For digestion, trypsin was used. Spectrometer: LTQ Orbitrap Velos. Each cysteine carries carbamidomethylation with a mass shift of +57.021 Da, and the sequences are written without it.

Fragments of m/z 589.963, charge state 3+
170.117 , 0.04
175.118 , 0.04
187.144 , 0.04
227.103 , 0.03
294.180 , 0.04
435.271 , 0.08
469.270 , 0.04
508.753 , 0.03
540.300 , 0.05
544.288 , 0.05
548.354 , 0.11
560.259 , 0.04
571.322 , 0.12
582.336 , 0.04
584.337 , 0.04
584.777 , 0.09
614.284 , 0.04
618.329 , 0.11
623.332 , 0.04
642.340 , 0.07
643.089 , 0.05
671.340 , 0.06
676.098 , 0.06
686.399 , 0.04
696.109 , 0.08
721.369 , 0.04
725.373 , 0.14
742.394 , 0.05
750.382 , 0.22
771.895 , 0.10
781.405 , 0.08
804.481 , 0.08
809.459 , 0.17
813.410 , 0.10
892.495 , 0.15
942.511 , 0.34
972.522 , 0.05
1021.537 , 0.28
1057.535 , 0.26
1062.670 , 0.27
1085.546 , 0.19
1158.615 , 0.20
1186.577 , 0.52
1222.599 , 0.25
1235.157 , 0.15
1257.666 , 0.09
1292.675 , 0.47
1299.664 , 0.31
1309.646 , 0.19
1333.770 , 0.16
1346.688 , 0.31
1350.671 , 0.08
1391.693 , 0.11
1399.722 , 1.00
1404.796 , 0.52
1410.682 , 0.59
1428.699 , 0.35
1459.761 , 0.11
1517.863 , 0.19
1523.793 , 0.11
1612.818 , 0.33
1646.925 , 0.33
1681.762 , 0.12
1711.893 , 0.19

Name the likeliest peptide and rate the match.
#1 (+42.01)-TTITSHEM(+15.99)NFLIFR [99%]

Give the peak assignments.
175.118 y1, 227.103 b2-H2O, 435.271 y3, 548.354 y4, 809.459 y6, 1085.546 y8, 1222.599 y9, 1309.646 y10, 1346.688 y11-CH4SO, 1410.682 y11, 1428.699 b12-H2O, 1459.761 y12-CH4SO